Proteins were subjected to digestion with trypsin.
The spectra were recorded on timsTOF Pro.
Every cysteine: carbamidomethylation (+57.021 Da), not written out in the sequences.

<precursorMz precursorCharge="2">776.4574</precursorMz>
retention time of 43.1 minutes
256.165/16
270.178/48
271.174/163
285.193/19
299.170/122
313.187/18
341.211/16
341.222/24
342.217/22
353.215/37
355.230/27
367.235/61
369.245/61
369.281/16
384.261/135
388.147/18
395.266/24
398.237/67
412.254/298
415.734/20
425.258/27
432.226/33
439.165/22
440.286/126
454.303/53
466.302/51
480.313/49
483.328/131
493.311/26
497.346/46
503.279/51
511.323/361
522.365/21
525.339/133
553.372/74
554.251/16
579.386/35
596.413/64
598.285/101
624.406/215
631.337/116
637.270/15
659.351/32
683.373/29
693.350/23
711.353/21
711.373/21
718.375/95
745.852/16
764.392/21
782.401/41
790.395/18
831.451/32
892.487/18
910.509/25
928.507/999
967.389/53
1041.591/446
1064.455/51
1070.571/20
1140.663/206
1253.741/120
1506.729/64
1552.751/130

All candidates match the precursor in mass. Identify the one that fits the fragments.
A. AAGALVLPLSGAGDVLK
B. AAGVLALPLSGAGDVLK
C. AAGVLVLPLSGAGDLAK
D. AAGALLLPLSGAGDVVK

Answer: C

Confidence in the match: 0.99
Peak assignments: 503.28 y5+ | 631.34 y7+ | 718.38 y8+ | 831.45 y9+ | 928.51 y10+ | 1041.59 y11+ | 1140.66 y12+ | 1253.74 y13+ | 299.17 b4+ | 412.25 b5+ | 511.32 b6+ | 624.41 b7+ | 910.51 y10-H2O+ | 493.31 b6-H2O+ | 271.17 a4+ | 384.26 a5+ | 483.33 a6+ | 596.41 a7+ | 369.25 int GVLV